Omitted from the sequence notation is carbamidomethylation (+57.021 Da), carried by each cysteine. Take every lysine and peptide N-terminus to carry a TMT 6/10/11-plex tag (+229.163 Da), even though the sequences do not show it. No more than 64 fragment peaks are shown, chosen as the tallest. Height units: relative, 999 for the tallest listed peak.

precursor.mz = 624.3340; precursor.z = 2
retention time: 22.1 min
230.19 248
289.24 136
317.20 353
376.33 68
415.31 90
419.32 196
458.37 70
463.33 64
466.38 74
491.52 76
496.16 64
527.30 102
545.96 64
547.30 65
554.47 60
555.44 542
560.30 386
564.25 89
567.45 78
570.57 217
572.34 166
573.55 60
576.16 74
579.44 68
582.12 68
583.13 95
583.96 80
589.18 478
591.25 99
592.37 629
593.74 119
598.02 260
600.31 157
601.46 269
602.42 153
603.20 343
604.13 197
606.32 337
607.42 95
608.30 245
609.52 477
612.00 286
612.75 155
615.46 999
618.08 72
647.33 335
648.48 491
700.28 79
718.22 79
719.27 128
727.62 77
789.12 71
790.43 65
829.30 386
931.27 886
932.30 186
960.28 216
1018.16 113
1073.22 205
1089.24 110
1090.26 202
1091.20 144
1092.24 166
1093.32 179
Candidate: SPGTQEMLR (prob. 98%)
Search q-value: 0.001
Peak labels:
230.19 248 n/a
289.24 136 a(1)
317.20 353 b(1)
376.33 68 n/a
415.31 90 n/a
419.32 196 y(3)
458.37 70 n/a
463.33 64 n/a
466.38 74 y(8)++
491.52 76 n/a
496.16 64 n/a
527.30 102 n/a
545.96 64 n/a
547.30 65 n/a
554.47 60 n/a
555.44 542 n/a
560.30 386 n/a
564.25 89 n/a
567.45 78 n/a
570.57 217 n/a
572.34 166 b(4)
573.55 60 n/a
576.16 74 n/a
579.44 68 n/a
582.12 68 n/a
583.13 95 n/a
583.96 80 n/a
589.18 478 n/a
591.25 99 n/a
592.37 629 n/a
593.74 119 n/a
598.02 260 n/a
600.31 157 n/a
601.46 269 n/a
602.42 153 n/a
603.20 343 n/a
604.13 197 n/a
606.32 337 n/a
607.42 95 n/a
608.30 245 n/a
609.52 477 n/a
612.00 286 n/a
612.75 155 n/a
615.46 999 precursor-H2O++
618.08 72 n/a
647.33 335 n/a
648.48 491 n/a
700.28 79 b(5)
718.22 79 n/a
719.27 128 n/a
727.62 77 n/a
789.12 71 n/a
790.43 65 n/a
829.30 386 b(6)
931.27 886 y(8)
932.30 186 y(8) isotope
960.28 216 b(7)
1018.16 113 n/a
1073.22 205 b(8)
1089.24 110 n/a
1090.26 202 n/a
1091.20 144 n/a
1092.24 166 n/a
1093.32 179 n/a

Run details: Source organism: Homo sapiens. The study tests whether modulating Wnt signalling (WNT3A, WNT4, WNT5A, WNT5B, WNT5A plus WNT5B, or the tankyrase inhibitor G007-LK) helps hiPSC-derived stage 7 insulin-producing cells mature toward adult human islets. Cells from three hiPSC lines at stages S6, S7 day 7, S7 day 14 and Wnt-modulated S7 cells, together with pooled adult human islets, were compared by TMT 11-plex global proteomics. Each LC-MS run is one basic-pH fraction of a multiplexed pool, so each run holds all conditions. The sample was digested using trypsin. Tandem mass spectra were obtained on Orbitrap Fusion by means of CID fragmentation. The fragment scans are low resolution (about ±0.5 m/z).